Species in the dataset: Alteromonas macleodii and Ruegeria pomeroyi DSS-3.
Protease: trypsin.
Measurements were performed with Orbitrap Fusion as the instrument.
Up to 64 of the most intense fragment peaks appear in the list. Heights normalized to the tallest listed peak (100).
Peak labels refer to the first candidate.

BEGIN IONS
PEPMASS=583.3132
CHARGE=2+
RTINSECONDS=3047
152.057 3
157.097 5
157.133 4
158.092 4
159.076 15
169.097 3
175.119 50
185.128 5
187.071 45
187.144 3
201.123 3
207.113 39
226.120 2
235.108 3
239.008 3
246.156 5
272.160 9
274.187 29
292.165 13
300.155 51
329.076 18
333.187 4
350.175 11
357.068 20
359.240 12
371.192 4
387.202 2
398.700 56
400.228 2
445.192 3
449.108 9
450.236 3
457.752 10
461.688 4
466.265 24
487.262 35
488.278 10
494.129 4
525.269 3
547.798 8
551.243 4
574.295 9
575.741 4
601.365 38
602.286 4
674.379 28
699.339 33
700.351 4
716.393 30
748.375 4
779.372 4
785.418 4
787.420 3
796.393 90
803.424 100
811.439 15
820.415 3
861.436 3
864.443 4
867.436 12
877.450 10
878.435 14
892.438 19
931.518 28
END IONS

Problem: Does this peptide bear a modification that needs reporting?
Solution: Modifications to report: none.

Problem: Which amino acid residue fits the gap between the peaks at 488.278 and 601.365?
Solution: The step is 113.087; leucine or isoleucine (L/I) has residue mass 113.084 and matches it.

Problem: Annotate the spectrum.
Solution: 175.119 = y1 +R, 246.156 = y2 +A, 359.240 = y3 +I, 488.278 = y4 +E, 601.365 = y5 +I, 716.393 = y6 +D, 803.424 = y7 +S, 931.518 = y8 +K, 466.265 = y8++, 547.798 = y9++ +Y, 235.108 = b2 +AY, 450.236 = b4 +KS, 158.092 = y1-NH3, 785.418 = y7-H2O, 457.752 = y8-NH3++, 207.113 = a2, 157.133 = internal IA-CO, 185.128 = internal IA, 292.165 = internal YK, 445.192 = internal SDIE

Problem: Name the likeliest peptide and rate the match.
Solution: AYKSDIEIAR
Certainty: 99%

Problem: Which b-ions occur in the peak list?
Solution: b2 and b4.